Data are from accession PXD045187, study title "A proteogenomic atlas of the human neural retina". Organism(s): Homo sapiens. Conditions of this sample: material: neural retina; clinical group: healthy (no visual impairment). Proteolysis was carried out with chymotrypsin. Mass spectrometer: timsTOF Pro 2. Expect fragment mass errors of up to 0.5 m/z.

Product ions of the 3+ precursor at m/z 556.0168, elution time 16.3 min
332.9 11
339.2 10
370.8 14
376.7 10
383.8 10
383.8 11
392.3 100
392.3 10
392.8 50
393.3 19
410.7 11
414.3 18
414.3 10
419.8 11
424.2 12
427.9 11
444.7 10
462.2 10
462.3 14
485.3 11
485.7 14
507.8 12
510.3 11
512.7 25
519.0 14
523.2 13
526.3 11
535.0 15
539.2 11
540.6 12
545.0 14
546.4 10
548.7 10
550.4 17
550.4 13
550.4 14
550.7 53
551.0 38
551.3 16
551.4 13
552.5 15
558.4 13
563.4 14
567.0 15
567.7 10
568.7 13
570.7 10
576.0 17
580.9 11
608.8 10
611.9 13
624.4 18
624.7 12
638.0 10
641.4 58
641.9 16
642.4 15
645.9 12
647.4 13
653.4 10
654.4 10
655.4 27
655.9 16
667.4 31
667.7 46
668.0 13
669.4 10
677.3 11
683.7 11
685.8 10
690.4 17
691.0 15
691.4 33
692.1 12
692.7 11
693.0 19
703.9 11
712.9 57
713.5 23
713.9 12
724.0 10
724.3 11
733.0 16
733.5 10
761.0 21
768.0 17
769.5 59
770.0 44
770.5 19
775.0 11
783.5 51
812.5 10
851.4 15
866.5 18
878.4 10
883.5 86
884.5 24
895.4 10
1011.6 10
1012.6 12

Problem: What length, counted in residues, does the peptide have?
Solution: The peptide has 15 residues.

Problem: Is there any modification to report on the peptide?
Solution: No.

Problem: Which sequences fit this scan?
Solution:
  KLDGKLIDPKRAKAL (very high)

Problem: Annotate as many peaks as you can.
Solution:
392.3 → y7++
414.3 → b4
558.4 → y5
655.4 → b6 or y12++
712.9 → y13++
768.0 → b14++
769.5 → y14++
783.5 → y7
883.5 → b8
884.5 → b8 M+1
1011.6 → y9

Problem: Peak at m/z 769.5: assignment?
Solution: mz=769.5; ion=y14++; description=the last 14 residues (LDGKLIDPKRAKAL), charge 2+

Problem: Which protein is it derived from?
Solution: Heterogeneous nuclear ribonucleoprotein D-like (HNRNPDL, O14979), residues 212 to 226.